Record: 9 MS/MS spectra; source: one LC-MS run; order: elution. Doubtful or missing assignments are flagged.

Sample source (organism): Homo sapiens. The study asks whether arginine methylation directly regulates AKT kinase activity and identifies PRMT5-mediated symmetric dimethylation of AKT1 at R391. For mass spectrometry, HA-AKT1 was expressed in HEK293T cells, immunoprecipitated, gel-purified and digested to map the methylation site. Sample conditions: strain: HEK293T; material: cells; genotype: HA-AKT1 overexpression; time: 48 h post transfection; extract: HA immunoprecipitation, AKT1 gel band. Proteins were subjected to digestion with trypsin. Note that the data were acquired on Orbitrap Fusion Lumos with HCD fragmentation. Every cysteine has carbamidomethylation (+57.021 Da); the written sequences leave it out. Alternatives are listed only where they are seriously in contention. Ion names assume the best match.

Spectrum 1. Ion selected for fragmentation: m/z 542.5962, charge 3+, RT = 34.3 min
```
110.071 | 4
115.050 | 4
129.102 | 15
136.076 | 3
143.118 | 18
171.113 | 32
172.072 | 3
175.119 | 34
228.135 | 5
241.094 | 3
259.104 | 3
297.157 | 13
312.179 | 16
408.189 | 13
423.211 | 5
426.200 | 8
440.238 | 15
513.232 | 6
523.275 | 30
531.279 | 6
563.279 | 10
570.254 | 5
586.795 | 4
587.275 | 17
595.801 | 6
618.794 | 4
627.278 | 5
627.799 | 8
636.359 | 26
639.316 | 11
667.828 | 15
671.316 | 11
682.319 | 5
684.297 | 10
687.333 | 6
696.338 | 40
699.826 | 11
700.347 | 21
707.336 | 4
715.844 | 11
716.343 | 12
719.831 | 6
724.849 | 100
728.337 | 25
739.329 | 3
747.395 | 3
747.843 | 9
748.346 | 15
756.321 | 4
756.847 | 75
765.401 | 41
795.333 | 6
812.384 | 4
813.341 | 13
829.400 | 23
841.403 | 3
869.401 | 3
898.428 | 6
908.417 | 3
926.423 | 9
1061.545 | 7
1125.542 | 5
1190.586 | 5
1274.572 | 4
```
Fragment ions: 175.119 y1 +R, 312.179 y2 +H, 440.238 y3 +Q, 587.275 y4 +M(+15.99), 829.400 y6 +EI, 1125.542 y9 +D(-18.01)AK, 563.279 y9²⁺, 627.799 y10²⁺ +E, 671.316 y11²⁺ +S, 699.826 y12²⁺ +G, 728.337 y13²⁺ +G, 756.847 y14²⁺ +G, 171.113 b2 +LG, 228.135 b3 +G, 926.423 b10, 423.211 y3-NH3, 523.275 y4-CH4SO, 636.359 y5-CH4SO, 765.401 y6-CH4SO, 1061.545 y9-CH4SO, 531.279 y9-CH4SO²⁺, 1190.586 y10-CH4SO, 595.801 y10-CH4SO²⁺, 618.794 y10-H2O²⁺, 639.316 y11-CH4SO²⁺, 667.828 y12-CH4SO²⁺, 696.338 y13-CH4SO²⁺, 724.849 y14-CH4SO²⁺, 747.843 y14-H2O²⁺, 908.417 b10-H2O, 143.118 a2, 898.428 a10, 115.050 internal-GG, 172.072 internal-GGG, 259.104 internal-GGGS, 297.157 internal-D(-18.01)AK, 426.200 internal-ED(-18.01)AK, 110.071 imm(H), 748.346 y14-H2O²⁺+i
Best candidate: LGGGSED(-18.01)AKEIM(+15.99)QHR (prob. 85%)
Formula: C66H108N22O24S | Protein match: RAC-alpha serine/threonine-protein kinase (AKT1, P31749) | Location: 392-406 | Taxon: Homo sapiens

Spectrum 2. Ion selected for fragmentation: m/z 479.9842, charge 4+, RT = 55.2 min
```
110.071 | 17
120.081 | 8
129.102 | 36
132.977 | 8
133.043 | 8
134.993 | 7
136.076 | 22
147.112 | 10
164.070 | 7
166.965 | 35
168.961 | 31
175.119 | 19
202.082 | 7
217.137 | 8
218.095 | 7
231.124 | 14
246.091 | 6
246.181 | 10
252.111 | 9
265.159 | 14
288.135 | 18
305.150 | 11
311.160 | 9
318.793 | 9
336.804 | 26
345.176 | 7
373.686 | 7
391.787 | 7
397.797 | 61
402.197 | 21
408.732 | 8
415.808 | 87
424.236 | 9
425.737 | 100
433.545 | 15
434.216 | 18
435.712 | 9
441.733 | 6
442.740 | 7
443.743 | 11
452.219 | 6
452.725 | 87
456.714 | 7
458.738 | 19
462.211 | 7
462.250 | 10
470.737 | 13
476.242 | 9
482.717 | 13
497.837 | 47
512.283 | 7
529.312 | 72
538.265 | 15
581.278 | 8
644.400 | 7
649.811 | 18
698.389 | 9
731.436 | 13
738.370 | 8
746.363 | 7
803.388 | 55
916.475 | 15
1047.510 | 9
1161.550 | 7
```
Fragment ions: 175.119 y1 +R, 529.312 y4 +PKE, 265.159 y4²⁺, 345.176 y5²⁺ +C, 746.363 y6 +G, 373.686 y6²⁺, 803.388 y7 +G, 402.197 y7²⁺, 916.475 y8 +L, 458.738 y8²⁺, 1047.510 y9 +M, 1161.550 y10 +N, 581.278 y10²⁺, 649.811 y11²⁺ +H, 433.545 y11³⁺, 476.242 y12³⁺ +K, 538.265 y14³⁺ +AD, 305.150 b2 +(+27.99)-YI, 435.712 b7²⁺, 512.283 y4-NH3, 738.370 b6-H2O, 164.070 a1, 110.071 imm(H), 133.043 imm(C(cam)), 136.076 imm(Y)
Best candidate: (+27.99)-YIADKHNMLGGCPKER (prob. 75%)

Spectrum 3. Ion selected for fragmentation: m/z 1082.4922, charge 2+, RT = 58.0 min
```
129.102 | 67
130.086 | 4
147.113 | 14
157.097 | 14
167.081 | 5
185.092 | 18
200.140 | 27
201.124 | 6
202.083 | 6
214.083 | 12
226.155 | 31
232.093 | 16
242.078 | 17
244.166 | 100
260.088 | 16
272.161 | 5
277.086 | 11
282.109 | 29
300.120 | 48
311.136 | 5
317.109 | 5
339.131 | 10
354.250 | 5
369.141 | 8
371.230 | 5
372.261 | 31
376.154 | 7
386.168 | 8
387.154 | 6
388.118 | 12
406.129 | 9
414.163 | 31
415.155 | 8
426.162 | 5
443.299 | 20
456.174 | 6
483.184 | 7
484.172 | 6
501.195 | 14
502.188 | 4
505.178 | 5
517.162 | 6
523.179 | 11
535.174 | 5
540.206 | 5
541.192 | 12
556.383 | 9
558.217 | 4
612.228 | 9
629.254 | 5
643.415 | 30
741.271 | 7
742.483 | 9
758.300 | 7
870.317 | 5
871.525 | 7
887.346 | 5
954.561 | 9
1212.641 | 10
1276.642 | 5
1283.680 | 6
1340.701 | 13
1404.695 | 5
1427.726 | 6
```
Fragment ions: 147.113 y1 +K, 244.166 y2 +P, 372.261 y3 +K, 443.299 y4 +A, 556.383 y5 +L, 643.415 y6 +S, 742.483 y7 +V, 871.525 y8 +E, 1276.642 y11 +EEM(+15.99), 1404.695 y13 +GA, 260.088 b3 +(+27.99)-SGS, 129.102 y1-H2O, 130.086 y1-NH3, 226.155 y2-H2O, 354.250 y3-H2O, 954.561 y9-CH4SO, 1212.641 y11-CH4SO, 1283.680 y12-CH4SO, 1340.701 y13-CH4SO, 242.078 b3-H2O, 339.131 b4-H2O, 426.162 b5-H2O, 541.192 b6-H2O, 870.317 b10-H2O, 232.093 a3, 272.161 internal-SLA, 282.109 internal-PSD-H2O, 300.120 internal-PSD, 317.109 internal-SDN, 371.230 internal-VSLA, 376.154 internal-M(+15.99)EV, 387.154 internal-SPSD, 388.118 internal-EEM(+15.99)-H2O, 406.129 internal-EEM(+15.99), 414.163 internal-PSDN, 501.195 internal-PSDNS, 535.174 internal-EEM(+15.99)E, 558.217 internal-PSDNSG
Best candidate: (+27.99)-SGSPSDNSGAEEM(+15.99)EVSLAKPK (prob. 80%)

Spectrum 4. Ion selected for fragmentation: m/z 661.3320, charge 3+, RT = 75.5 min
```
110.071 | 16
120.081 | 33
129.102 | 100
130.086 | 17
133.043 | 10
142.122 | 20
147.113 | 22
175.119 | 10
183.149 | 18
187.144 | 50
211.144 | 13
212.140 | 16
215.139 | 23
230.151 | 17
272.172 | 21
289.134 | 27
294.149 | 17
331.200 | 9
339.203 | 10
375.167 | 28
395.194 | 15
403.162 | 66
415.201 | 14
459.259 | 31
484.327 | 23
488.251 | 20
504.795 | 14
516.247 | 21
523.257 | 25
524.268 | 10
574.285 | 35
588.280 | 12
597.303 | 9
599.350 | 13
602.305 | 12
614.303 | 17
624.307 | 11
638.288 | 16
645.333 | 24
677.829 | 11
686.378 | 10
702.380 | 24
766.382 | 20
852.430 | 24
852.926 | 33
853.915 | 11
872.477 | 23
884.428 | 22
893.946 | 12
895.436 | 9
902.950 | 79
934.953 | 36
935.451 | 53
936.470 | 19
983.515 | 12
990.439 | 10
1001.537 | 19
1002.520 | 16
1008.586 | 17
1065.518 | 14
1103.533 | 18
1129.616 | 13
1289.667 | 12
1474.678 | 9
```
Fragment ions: 147.113 y1 +K, 294.149 y2 +M(+15.99), 395.194 y3 +T, 523.257 y5 +GA, 638.288 y6 +D, 766.382 y7 +K, 936.470 y9 +GI, 1065.518 y10 +E, 597.303 y11²⁺ +K, 884.428 y16²⁺, 934.953 y17²⁺ +T, 215.139 b2 +IT, 516.247 b5 +D(-18.01)FG, 1103.533 b10, 129.102 y1-H2O, 130.086 y1-NH3, 230.151 y2-CH4SO, 331.200 y3-CH4SO, 459.259 y5-CH4SO, 574.285 y6-CH4SO, 702.380 y7-CH4SO, 524.268 y10-H2O²⁺, 852.430 y16-CH4SO²⁺, 902.950 y17-CH4SO²⁺, 187.144 a2, 488.251 a5, 403.162 internal-TD(-18.01)FG, 415.201 internal-D(-18.01)FGL, 120.081 imm(F), 133.043 imm(C(cam)), 852.926 y16-CH4SO²⁺+i, 935.451 y17²⁺+i
Best candidate: ITD(-18.01)FGLCKEGIKDGATM(+15.99)K (prob. 85%)
Formula: C85H140N22O28S2 | Protein match: RAC-alpha serine/threonine-protein kinase (AKT1, P31749) | Location: 290-307 | Taxon: Homo sapiens

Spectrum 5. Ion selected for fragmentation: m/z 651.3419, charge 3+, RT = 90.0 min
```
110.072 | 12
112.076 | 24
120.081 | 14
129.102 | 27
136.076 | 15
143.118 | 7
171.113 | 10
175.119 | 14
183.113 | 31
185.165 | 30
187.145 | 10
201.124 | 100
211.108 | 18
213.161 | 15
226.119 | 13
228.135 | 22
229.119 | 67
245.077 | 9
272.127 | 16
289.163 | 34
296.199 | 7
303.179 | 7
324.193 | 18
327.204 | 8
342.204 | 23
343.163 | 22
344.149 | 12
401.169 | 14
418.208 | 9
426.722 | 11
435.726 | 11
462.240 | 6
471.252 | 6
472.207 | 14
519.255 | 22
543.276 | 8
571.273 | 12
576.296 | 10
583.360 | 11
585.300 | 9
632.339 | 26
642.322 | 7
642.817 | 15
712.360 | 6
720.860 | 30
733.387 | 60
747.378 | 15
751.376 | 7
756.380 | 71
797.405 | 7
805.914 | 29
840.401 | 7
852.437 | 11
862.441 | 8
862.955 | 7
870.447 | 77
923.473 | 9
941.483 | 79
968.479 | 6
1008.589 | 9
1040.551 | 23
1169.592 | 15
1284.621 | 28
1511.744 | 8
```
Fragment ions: 175.119 y1 +R, 289.163 y2 +N, 418.208 y3 +E, 519.255 y4 +T, 632.339 y5 +L, 733.387 y6 +T, 870.447 y7 +H, 435.726 y7²⁺, 941.483 y8 +A, 1040.551 y9 +V, 1169.592 y10 +E, 585.300 y10²⁺, 1284.621 y11 +D, 642.817 y11²⁺, 720.860 y12²⁺ +K(+27.99), 1511.744 y13 +A, 756.380 y13²⁺, 805.914 y14²⁺ +V, 229.119 b2 +EV, 342.204 b3 +I, 852.437 y7-H2O, 426.722 y7-H2O²⁺, 923.473 y8-H2O, 462.240 y8-H2O²⁺, 576.296 y10-H2O²⁺, 747.378 y13-H2O²⁺, 797.405 y14-NH3²⁺, 211.108 b2-H2O, 324.193 b3-H2O, 201.124 a2, 143.118 internal-VA-CO, 171.113 internal-VA, 185.165 internal-VI-CO, 213.161 internal-VI, 228.135 internal-AK(+27.99), 245.077 internal-DE, 272.127 internal-K(+27.99)D, 327.204 internal-VAK(+27.99), 343.163 internal-AK(+27.99)D, 344.149 internal-DEV, 401.169 internal-K(+27.99)DE, 472.207 internal-AK(+27.99)DE, 110.072 imm(H)
Best candidate: EVIVAK(+27.99)DEVAHTLTENR (prob. 90%)
Formula: C83H138N24O30 | Protein match: RAC-alpha serine/threonine-protein kinase (AKT1, P31749) | Location: 184-200 | Taxon: Homo sapiens

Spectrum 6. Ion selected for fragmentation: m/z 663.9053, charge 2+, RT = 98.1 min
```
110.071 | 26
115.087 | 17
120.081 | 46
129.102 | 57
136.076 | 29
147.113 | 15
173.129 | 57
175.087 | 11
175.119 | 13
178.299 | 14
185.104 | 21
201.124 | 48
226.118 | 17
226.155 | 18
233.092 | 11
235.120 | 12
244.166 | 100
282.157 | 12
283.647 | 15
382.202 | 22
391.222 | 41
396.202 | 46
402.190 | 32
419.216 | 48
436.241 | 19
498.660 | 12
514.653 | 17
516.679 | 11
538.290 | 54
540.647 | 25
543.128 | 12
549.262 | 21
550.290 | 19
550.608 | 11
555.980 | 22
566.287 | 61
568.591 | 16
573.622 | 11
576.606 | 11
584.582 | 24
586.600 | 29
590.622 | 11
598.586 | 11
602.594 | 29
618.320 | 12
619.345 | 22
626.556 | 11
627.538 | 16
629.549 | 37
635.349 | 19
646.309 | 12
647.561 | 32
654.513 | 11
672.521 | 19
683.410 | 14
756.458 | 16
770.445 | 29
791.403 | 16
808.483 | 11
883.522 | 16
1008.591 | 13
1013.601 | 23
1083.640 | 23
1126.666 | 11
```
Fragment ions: 147.113 y1 +K, 244.166 y2 +P, 756.458 y6, 1013.601 y9 +SGL, 201.124 b2 +SL, 1083.640 b10, 129.102 y1-H2O, 226.155 y2-H2O, 173.129 a2
Best candidate: SLLSGLLK(+27.99)KDPK (prob. 25%); SLLSGLLKK(+27.99)DPK (prob. 15%)
Positional isomers that this scan does not fully resolve.

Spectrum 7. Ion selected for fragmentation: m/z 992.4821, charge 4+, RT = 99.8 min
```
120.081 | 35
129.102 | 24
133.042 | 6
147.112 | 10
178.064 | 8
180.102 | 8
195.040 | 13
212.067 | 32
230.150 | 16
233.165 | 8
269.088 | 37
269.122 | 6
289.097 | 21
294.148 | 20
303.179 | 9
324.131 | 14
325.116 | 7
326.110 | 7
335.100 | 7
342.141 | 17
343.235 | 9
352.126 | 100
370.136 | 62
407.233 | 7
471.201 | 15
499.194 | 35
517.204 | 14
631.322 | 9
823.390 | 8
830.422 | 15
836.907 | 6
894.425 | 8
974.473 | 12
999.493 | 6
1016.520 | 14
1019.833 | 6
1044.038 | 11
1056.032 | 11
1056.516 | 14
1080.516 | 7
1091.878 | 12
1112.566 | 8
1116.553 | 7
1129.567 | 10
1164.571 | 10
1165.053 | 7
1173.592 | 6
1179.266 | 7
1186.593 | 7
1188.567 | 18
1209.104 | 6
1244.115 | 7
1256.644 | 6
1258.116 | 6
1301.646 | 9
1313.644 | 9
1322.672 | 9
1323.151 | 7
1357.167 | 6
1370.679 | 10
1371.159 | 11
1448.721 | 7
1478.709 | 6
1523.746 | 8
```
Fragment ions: 147.112 y1 +K, 294.148 y2 +M(+15.99), 407.233 y3 +L, 823.390 y6 +QCQ, 894.425 y7 +A, 1080.516 y9 +SV, 212.067 b2 +ND(-18.01), 269.088 b3 +G, 370.136 b4 +T, 517.204 b5 +F, 1313.644 b23²⁺, 1370.679 b24²⁺ +N, 129.102 y1-H2O, 230.150 y2-CH4SO, 343.235 y3-CH4SO, 631.322 y5-CH4SO, 830.422 y7-CH4SO, 1016.520 y9-CH4SO, 195.040 b2-NH3, 352.126 b4-H2O, 499.194 b5-H2O, 1478.709 b26-H2O²⁺, 342.141 a4, 289.097 internal-QC, 120.081 imm(F), 133.042 imm(C(cam))
Best candidate: ND(-18.01)GTFIGYKERPQDVDQREAPLNNFSVAQCQLM(+15.99)K (prob. 40%)

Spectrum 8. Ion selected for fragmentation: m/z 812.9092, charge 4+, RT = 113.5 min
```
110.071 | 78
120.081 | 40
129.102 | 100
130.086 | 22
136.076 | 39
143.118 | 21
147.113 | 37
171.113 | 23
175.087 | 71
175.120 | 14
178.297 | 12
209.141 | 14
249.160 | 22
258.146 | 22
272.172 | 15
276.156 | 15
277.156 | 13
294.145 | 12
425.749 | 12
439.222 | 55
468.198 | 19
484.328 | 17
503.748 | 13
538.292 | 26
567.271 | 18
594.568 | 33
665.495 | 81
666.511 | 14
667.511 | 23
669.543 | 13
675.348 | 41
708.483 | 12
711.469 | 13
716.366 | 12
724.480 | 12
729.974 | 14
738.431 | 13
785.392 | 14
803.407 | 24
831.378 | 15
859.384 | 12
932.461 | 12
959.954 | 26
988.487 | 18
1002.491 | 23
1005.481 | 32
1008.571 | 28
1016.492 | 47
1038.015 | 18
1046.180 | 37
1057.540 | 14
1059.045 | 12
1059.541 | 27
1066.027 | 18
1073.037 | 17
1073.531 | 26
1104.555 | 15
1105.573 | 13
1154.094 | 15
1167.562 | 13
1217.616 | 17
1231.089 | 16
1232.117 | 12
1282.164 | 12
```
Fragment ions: 147.113 y1 +K, 276.156 y2 +E, 439.222 y3 +Y, 538.292 y4 +V, 675.348 y5 +H, 803.407 y6 +Q, 1005.481 y7 +W(+15.99), 1104.555 y8 +V, 171.113 b2 +LG, 1016.492 b19²⁺, 1073.037 b20²⁺ +I, 129.102 y1-H2O, 130.086 y1-NH3, 258.146 y2-H2O, 785.392 y6-H2O, 143.118 a2, 468.198 internal-W(+15.99)QH, 567.271 internal-VW(+15.99)QH, 110.071 imm(H), 120.081 imm(F), 136.076 imm(Y), 1073.531 b20²⁺+i
Best candidate: LGGGSEDAKEIMQHRFFAGIVW(+15.99)QHVYEK (prob. 40%)

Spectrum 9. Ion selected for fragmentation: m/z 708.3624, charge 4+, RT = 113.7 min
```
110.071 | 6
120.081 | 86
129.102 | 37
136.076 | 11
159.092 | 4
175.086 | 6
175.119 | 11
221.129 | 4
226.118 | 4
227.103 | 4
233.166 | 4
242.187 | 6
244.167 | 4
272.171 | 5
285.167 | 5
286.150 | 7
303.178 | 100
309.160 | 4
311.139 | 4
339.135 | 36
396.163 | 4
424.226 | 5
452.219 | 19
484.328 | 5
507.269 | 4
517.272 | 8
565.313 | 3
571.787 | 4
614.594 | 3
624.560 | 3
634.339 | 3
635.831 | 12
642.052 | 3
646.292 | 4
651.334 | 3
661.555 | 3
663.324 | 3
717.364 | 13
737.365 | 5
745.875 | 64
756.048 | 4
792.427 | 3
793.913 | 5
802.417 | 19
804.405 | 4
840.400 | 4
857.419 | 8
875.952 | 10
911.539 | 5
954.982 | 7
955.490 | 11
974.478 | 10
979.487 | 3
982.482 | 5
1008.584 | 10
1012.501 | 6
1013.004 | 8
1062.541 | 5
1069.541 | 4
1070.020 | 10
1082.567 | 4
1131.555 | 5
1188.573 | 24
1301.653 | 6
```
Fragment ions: 175.119 y1 +R, 303.178 y2 +Q, 517.272 y4 +VD, 857.419 y7 +PQD, 507.269 y8²⁺ +R, 571.787 y9²⁺ +E, 635.831 y10²⁺ +K, 424.226 y10³⁺, 717.364 y11²⁺ +Y, 745.875 y12²⁺ +G, 802.417 y13²⁺ +I, 875.952 y14²⁺ +F, 954.982 y16²⁺ +GT, 1012.501 y17²⁺ +D, 756.048 y19³⁺ +KN, 339.135 b2 +(+27.99)-YF, 452.219 b3 +L, 979.487 b8, 285.167 y2-H2O, 286.150 y2-NH3, 840.400 y7-NH3, 737.365 y12-NH3²⁺, 793.913 y13-NH3²⁺, 1062.541 b9-H2O, 311.139 a2, 226.118 internal-PQ, 242.187 internal-LK, 120.081 imm(F), 136.076 imm(Y), 955.490 y16²⁺+i, 1013.004 y17²⁺+i
Best candidate: (+27.99)-YFLLKNDGTFIGYKERPQDVDQR (prob. 85%)
Formula: C128H192N34O39 | Protein match: RAC-alpha serine/threonine-protein kinase (AKT1, P31749) | Location: 26-48 | Taxon: Homo sapiens